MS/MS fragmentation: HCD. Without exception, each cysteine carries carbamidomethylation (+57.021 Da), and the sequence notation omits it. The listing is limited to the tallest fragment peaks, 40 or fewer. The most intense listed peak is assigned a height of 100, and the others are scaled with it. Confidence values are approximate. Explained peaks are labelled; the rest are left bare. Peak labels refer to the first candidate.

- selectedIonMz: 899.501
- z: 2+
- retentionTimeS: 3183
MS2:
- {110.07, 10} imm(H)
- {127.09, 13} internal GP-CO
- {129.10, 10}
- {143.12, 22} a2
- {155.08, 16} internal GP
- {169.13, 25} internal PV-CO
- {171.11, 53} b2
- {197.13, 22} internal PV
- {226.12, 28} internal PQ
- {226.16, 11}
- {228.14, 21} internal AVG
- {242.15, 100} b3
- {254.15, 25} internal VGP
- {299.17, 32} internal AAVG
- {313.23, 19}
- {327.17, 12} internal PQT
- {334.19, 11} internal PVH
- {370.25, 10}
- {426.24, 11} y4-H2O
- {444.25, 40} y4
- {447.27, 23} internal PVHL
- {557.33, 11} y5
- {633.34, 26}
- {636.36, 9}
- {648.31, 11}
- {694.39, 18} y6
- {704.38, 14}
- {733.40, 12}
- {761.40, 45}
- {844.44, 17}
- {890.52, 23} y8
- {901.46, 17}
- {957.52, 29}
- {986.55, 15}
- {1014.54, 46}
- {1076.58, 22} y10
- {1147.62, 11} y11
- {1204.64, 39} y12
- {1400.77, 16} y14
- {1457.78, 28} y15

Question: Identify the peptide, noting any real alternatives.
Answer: VAAVGPVGAGEPVHLPQTV
Estimated probability: 0.99
Runners-up: -

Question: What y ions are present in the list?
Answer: y4, y5, y6, y8, y10, y11, y12, y14 and y15.

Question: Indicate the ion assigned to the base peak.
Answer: The peak at m/z 242.15 is assigned to b3, which represents the first 3 residues (VAA), charge 1+.